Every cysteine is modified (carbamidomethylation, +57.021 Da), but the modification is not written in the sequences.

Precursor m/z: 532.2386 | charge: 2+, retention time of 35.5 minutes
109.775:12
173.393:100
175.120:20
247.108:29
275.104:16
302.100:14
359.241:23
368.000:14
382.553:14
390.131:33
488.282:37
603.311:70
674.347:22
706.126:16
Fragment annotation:
175.120 → y1+ +R
359.241 → y3+ +AL
488.282 → y4+ +E
603.311 → y5+ +D
674.347 → y6+ +A
275.104 → b2+ +[Gln->pyro-Glu]-QY
390.131 → b3+ +D
247.108 → a2+
302.100 → internal DAD
Best match: [Gln->pyro-Glu]-QYDADEALR, probability 0.99
Chemical formula: C45H66N12O18; Intensity explained: 63%; Backbone bonds with an ion: 6 of 8; Source protein: 1,4-dihydroxy-2-naphthoyl-CoA synthase (menB1, A0A0D8FU93); Location: 182-190; Protein's organism: Ferrimicrobium acidiphilum; Precursor neutral mass: 1062.463 Da

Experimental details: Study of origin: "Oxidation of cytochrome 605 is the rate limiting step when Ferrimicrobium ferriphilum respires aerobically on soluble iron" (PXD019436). Sample organism: Ferrimicrobium acidiphilum DSM 19497. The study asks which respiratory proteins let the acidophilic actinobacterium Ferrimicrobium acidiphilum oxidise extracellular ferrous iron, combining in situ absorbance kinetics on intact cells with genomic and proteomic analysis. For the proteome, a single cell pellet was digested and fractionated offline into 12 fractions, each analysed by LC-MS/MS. Sample details: run type: fraction series; strain: DSM 19497; material: cells; fraction: basic reverse phase fraction 01. Protein cleavage by trypsin. Mass spectrometer Orbitrap Fusion, fragmentation HCD.